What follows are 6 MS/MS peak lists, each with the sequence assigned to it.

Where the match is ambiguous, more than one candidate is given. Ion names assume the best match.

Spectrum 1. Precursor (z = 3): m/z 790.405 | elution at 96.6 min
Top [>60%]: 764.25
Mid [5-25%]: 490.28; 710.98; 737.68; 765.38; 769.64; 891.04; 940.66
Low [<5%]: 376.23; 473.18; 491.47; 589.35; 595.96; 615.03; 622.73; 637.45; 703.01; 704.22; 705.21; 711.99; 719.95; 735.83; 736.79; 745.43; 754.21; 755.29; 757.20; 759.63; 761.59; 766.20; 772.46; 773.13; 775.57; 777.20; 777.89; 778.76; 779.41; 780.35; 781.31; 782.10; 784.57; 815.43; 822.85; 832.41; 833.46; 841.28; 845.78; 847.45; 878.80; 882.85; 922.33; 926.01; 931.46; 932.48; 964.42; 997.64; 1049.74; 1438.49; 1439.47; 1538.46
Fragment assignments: 376.23: y1 +K[TMT6plex]; 490.28: y2 +N; 589.35: y3 +V; 832.41: y5 +QD; 769.64: b11^2; 891.04: b13^2 +QD; 940.66: b14^2 +V; 775.57: y11-18^2; 710.98: b10-18^2; 491.47: y2 M+1
Possible sequences:
* [TMT6plex]-C[Carbamidomethyl]ILEGNNC[Carbamidomethyl]TFVQDVNK[TMT6plex] 90%

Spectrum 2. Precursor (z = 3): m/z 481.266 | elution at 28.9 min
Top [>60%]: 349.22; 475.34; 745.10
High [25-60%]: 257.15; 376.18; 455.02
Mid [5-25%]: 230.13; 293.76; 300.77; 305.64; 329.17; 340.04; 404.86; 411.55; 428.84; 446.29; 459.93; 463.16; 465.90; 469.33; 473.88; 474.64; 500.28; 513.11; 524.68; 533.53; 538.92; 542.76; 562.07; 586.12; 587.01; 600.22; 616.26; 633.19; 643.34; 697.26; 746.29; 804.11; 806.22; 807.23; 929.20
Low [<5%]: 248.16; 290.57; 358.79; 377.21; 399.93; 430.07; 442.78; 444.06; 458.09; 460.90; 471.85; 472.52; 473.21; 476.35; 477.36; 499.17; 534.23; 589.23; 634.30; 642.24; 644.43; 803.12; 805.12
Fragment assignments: 376.18: y1 +K[TMT6plex]; 513.11: y2 +H; 257.15: y2^2; 600.22: y3 +S; 300.77: y3^2; 697.26: y4 +P; 349.22: y4^2; 542.76: y7^2 +AWE; 616.26: b3 +[TMT6plex]-EAW; 745.10: b4 +E; 929.20: b6 +PS; 524.68: b7-18^2; 475.34: p-18^3; 377.21: y1 M+1; 746.29: b4 M+1
Possible sequences:
* [TMT6plex]-EAWEPSHK[TMT6plex] 99%

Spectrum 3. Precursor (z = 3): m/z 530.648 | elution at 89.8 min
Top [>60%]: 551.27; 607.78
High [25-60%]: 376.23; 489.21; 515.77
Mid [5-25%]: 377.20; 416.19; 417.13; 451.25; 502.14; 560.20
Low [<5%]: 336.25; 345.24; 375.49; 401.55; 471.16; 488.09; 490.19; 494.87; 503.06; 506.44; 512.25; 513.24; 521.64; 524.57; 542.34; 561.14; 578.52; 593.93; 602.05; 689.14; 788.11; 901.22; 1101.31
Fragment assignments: 376.23: y1 +K[TMT6plex]; 489.21: y2 +I; 560.20: y3 +A; 689.14: y4 +E; 345.24: y4^2; 401.55: y5^2 +L; 494.87: y6^2 +W; 416.19: b2 +[TMT6plex]-SV; 788.11: b5 +GEW; 901.22: b6 +L; 451.25: b6^2; 515.77: b7^2 +E; 1101.31: b8 +A; 551.27: b8^2; 607.78: b9^2 +I; 524.57: p-18^3; 377.20: y1 M+1; 490.19: y2 M+1; 561.14: y3 M+1
Possible sequences:
* [TMT6plex]-SVGEWLEAIK[TMT6plex] 99%

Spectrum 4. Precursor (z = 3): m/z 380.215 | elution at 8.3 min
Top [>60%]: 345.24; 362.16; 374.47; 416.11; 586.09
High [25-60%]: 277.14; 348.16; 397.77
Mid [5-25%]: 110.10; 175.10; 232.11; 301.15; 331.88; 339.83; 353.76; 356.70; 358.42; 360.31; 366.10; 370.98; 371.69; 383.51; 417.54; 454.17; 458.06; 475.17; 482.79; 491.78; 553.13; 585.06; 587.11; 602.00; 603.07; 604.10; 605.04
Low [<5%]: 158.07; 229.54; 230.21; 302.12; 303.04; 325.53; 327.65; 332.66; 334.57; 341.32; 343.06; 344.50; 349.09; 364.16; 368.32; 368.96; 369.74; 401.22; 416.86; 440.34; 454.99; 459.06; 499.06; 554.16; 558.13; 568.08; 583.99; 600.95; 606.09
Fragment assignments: 175.10: y1 +R; 232.11: y2 +G; 345.24: y3 +I; 416.11: y4 +A; 553.13: y5 +H; 277.14: y5^2; 401.22: b2 +[TMT6plex]-NG; 458.06: b3 +G; 586.09: b4 +Q; 362.16: b5^2 +H; 397.77: b6^2 +A; 374.47: p-18^3; 459.06: b3 M+1; 554.16: y5 M+1; 587.11: b4 M+1
Possible sequences:
* [TMT6plex]-NGGQHAIGR 99%

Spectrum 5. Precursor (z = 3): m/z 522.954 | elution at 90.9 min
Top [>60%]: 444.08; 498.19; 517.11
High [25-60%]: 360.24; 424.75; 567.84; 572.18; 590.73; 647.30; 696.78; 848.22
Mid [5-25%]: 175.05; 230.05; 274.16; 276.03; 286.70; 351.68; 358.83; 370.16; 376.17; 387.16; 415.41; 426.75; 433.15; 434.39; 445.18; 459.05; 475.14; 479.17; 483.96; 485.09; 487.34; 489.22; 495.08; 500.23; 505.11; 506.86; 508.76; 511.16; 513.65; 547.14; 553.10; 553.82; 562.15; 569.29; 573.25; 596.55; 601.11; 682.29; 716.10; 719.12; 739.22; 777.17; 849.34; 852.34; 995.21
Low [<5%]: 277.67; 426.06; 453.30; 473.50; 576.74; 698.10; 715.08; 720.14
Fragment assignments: 175.05: y1 +R; 387.16: y3 +LV; 444.08: y4 +G; 572.18: y5 +Q; 286.70: y5^2; 719.12: y6 +F; 360.24: y6^2; 453.30: y8^2 +DA; 511.16: y9^2 +D; 547.14: b3 +[TMT6plex]-FGI; 777.17: b5 +DD; 848.22: b6 +A; 424.75: b6^2; 995.21: b7 +F; 498.19: b7^2; 562.15: b8^2 +Q; 590.73: b9^2 +G; 647.30: b10^2 +L; 696.78: b11^2 +V; 370.16: y3-17; 426.06: y4-18; 489.22: b7-18^2; 553.10: b8-18^2; 274.16: y2 or b3^2; 517.11: p-18^3; 445.18: y4 M+1; 573.25: y5 M+1; 720.14: y6 M+1; 849.34: b6 M+1
Possible sequences:
* [TMT6plex]-FGIDDAFQGLVR 99%

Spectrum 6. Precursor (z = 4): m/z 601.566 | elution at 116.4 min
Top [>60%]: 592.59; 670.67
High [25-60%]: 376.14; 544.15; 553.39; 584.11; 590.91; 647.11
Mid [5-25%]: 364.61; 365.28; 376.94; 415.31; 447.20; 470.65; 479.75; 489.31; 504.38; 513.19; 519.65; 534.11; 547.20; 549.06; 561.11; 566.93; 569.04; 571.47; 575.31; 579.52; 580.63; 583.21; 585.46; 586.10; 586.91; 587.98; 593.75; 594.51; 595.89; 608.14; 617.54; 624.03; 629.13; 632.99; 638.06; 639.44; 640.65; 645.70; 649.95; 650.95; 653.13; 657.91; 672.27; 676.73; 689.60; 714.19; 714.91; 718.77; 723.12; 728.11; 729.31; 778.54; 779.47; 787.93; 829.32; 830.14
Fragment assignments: 376.14: y1 +K[TMT6plex]; 447.20: y2 +A; 787.93: y12^2; 376.94: y1 M+1
Possible sequences:
* [TMT6plex]-AAEAGVTEEQYGYLGTSAK[TMT6plex] 99%

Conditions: Derived from Mus musculus. The protease used was trypsin. These are CID spectra. Fragments were measured at unit resolution, so match them within 0.5 m/z.